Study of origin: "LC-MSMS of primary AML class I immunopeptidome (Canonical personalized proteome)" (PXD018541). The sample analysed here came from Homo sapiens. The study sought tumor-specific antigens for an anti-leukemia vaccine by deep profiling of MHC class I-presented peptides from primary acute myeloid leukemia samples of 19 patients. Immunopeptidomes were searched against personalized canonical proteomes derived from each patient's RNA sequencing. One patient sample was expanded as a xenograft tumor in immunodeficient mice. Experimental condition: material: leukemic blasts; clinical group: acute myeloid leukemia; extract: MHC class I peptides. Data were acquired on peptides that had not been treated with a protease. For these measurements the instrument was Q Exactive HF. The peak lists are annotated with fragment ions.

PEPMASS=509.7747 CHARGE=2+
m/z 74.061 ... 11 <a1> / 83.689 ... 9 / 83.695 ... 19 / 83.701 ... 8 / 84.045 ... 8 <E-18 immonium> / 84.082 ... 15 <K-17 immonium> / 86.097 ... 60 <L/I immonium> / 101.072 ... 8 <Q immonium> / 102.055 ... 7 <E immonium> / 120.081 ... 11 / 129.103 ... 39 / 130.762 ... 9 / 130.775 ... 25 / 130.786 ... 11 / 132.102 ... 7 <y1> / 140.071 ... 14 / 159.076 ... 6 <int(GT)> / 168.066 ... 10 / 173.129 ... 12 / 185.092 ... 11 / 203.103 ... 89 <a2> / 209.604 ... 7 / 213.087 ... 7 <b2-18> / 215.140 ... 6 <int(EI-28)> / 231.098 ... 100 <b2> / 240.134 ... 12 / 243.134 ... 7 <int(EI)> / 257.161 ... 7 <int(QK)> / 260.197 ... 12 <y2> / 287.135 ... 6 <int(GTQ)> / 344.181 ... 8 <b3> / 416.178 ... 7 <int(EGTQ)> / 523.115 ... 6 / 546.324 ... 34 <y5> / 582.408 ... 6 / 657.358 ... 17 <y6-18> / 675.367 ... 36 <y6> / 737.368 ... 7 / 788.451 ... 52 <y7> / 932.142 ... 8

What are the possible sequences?
TEIEGTQKL
Estimated probability: 99%

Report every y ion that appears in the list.
y1, y2, y5, y6 and y7.

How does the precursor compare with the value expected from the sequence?
theoretical_mz=509.7744; error=+0.6 ppm.

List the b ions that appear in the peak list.
b2 and b3.